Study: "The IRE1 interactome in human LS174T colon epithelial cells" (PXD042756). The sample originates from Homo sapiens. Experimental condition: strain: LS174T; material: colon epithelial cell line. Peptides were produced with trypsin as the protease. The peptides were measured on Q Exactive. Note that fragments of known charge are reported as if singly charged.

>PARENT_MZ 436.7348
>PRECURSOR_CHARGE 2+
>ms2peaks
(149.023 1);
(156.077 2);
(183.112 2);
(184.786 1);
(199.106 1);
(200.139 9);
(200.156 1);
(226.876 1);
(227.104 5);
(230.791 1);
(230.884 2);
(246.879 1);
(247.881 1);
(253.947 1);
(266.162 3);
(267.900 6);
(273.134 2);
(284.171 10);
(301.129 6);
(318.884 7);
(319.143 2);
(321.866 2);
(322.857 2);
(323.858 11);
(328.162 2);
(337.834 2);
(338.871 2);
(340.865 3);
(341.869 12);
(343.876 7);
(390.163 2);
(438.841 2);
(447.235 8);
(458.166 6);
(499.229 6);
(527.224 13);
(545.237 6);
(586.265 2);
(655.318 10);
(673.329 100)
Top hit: AKPEYHK (prob. 65%)
Measured neutral mass: 871.455 Da
Fragment assignments: b2-NH3 at 183.112; internal PE-CO at 199.106; b2 at 200.139; internal PE at 227.104; y2-H2O at 266.162; internal YH-CO at 273.134; y2 at 284.171; internal YH at 301.129; y5-H2O++ at 328.162; internal PEY at 390.163; y3 at 447.235; internal PEYH at 527.224; y5-H2O at 655.318; y5 at 673.329